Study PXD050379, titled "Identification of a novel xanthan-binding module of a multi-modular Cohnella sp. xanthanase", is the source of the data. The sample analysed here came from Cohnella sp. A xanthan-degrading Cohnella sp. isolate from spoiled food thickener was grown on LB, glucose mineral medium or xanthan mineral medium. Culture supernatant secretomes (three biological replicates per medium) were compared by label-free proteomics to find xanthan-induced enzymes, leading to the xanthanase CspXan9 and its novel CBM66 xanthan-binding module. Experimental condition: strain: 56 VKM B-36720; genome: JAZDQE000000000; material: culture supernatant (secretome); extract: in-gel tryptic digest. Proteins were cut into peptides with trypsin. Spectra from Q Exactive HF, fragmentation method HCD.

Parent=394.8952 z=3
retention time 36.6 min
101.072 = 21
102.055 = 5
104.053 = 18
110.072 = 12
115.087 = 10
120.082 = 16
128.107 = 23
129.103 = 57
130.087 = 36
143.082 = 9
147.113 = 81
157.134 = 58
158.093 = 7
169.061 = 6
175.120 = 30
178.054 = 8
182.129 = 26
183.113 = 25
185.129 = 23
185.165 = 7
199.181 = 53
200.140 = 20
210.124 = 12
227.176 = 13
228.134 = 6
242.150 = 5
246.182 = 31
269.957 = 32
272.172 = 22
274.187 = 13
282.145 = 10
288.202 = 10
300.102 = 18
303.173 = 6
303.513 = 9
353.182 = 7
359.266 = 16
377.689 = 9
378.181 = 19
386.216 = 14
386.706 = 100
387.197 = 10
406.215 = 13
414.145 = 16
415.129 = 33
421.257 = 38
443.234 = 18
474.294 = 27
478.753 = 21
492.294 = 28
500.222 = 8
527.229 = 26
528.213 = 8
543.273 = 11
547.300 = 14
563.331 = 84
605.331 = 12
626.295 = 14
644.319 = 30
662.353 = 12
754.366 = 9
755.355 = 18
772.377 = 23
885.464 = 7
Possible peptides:
1. LLAIQTHC(cam)VK (prob. 99%)
Mods: carbamidomethylation on C8 | Formula: C52H91N15O14S | Share of listed intensity explained: 35% | Bonds covered: 8 of 9 | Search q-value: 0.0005 | From protein: DUF47 family protein (KB449_24400, A0ABT6TQB3) | Location: 134-143 | Measured neutral mass: 1181.664 Da | Order not fixed by the main ion series: none
Matched peaks: {"immonium Q": 101.072, "immonium H": 110.072, "y1-H2O": 129.103, "y1-NH3": 130.087, "y1": 147.113, "a2": 199.181, "b2": 227.176, "y2": 246.182, "y6-H2O 2+": 377.689, "y6-NH3 2+": 378.181, "y3": 406.215, "y7 2+": 443.234, "y8 2+": 478.753, "y4": 543.273, "y5": 644.319, "y6-H2O": 754.366, "y6-NH3": 755.355, "y6": 772.377, "y7": 885.464}